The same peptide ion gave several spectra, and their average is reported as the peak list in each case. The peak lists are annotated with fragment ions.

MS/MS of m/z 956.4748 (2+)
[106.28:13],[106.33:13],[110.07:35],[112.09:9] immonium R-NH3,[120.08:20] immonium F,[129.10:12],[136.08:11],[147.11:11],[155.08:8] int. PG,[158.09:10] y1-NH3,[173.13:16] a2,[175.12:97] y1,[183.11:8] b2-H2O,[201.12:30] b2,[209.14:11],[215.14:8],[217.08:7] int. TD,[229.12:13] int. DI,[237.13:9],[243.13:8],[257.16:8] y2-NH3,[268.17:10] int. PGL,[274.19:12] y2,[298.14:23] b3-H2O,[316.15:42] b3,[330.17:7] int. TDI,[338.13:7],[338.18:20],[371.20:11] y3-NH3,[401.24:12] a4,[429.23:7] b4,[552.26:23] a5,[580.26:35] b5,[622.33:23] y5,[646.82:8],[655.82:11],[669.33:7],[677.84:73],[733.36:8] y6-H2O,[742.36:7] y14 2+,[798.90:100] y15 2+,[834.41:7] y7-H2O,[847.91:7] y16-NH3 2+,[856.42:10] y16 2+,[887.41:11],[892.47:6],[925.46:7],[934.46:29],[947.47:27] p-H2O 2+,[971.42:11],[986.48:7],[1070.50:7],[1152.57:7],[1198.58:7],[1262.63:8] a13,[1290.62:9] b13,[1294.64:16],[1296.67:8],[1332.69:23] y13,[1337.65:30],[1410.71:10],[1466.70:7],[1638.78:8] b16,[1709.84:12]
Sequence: VTDIEPGLVGGTEFSNVR with a sodium ion in place of a proton (+21.982 Da); the site is not settled
Certainty: highly likely
Protein: NADP-dependent 3-hydroxy acid dehydrogenase YdfG (ydfG, P39831)

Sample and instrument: Sample species: Escherichia coli. Note that fragmentation was by HCD.